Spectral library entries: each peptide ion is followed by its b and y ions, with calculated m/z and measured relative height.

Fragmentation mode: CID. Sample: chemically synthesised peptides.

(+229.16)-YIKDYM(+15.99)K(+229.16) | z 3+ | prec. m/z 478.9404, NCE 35
376.276   1000 <y1>
375.223   530 <b4^2>
523.311   530 <y2>
506.318   410 <b2>
634.413   390 <b3>
749.440   320 <b4>
456.755   310 <b5^2>
343.691   230 <y3^2>
393.234   210 <b1>
686.374   140 <y3>
801.401   100 <y4>
521.794   90 <y6^2>
465.252   80 <y5^2>
530.273   70 <b6^2>
262.159   60 <y2^2>
317.710   60 <b3^2>
401.204   50 <y4^2>
188.642   30 <y1^2>
912.503   30 <b5>
929.496   10 <y5>

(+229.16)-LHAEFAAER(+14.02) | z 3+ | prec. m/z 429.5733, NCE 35
340.700   1000 <b4^2>
607.320   620 <y5>
414.234   510 <b5^2>
480.313   450 <b2>
460.251   380 <y4>
389.214   300 <y3>
240.660   280 <b2^2>
276.179   250 <b3^2>
449.753   190 <b6^2>
736.362   130 <y6>
343.254   120 <b1>
304.164   90 <y5^2>
680.393   90 <b4>
189.135   80 <y1>
551.350   80 <b3>
549.793   70 <b8^2>
318.177   60 <y2>
485.271   60 <b7^2>
230.629   30 <y4^2>
404.203   30 <y7^2>
807.400   30 <y7>
827.461   10 <b5>

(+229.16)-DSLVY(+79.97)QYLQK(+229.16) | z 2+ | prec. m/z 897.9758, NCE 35
1151.570   1000 <y6>
1450.754   920 <y9>
644.382   770 <b4>
545.313   690 <b3>
1250.638   680 <y7>
1291.617   670 <b8>
345.197   640 <b1>
1419.676   620 <b9>
780.482   610 <y4>
376.276   580 <y1>
504.334   570 <y2>
617.418   540 <y3>
1178.533   510 <b7>
1015.470   420 <b6>
432.229   390 <b2>
1363.722   340 <y8>
908.540   290 <y5>
887.411   120 <b5>

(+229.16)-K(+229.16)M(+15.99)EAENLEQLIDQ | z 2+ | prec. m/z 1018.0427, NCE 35
945.008   1000 <b12^2>
830.953   720 <b10^2>
774.411   480 <b9^2>
887.495   430 <b11^2>
710.381   120 <b8^2>
1419.755   70 <b8>
645.860   40 <b7^2>
1290.713   40 <b7>
863.506   30 <b3>
1063.586   30 <b5>
587.428   20 <b1>
589.318   20 <b6^2>
734.464   20 <b2>
934.543   20 <b4>
1177.629   20 <b6>
1547.814   20 <b9>
616.330   10 <y5>
745.373   10 <y6>
1660.898   10 <b10>